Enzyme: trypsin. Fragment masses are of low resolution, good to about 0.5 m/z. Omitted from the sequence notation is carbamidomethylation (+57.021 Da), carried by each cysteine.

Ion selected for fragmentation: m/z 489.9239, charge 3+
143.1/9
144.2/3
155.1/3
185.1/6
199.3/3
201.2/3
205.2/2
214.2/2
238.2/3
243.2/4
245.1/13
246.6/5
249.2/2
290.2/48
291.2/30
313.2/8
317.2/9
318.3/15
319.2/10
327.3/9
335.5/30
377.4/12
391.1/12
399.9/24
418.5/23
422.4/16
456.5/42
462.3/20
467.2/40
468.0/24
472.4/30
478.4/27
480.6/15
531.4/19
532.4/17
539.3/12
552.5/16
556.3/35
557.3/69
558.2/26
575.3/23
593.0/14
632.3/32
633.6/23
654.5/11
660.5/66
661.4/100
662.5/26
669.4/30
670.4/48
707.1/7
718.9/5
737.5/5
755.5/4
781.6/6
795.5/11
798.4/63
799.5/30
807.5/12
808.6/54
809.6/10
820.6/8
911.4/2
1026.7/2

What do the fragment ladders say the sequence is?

Precursor (3+) at m/z 489.9239: neutral mass 1466.750 Da.

y series, read from the C-terminus, starting from water plus a proton (19.018):
y? 185.1: +166.1 = an open gap
y? 313.2: +128.1 = K/Q
y? 557.3: +244.1 = a gap consistent with D + E, or F + P, or L/I + M, or M(+15.99) + P
y? 670.4: +113.1 = L/I
Last y ion to MH+: 797.4 = an open gap

Start at 1.007 (a proton) and follow the b series from the N-terminus:
b2 199.3: +198.3 = a gap consistent with P + T, or V + V
b? 556.3: +357.0 = an open gap
b? 669.4: +113.1 = L/I
b? 798.4: +129.0 = E
b? 1026.7: +228.3 = a gap consistent with D + L/I, or E + V, or M + P, or N + N
Interval from the last b ion to the full peptide (MH+ less H2O): 423.0 = an open gap

The complement of y 557.3 lies 115.2 from b 1026.7: D
The complement of y 313.2 lies 128.9 from b 1026.7: E

That gives <198.3><357.0>LELDE(K/Q)<166.1>; these steps do not settle the rest. Any L could be I.

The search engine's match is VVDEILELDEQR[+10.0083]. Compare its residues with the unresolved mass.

The gap of 198.3 is VV, calculated 198.137.
The gap of 357.0 is DEI, calculated 357.154.
The gap of 166.1 is R[+10.0083], calculated 166.109.
The whole peptide comes to 1466.749 Da, against 1466.750 measured.

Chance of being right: 0.99
Peak labels:
185.1  y1
199.3  b2
313.2  y2
335.5  b6(2+)
399.9  b7(2+)
456.5  b8(2+)
539.3  y4-H2O
556.3  b5
557.3  y4
558.2  y4 isotope
669.4  b6
670.4  y5
798.4  b7
1026.7  b9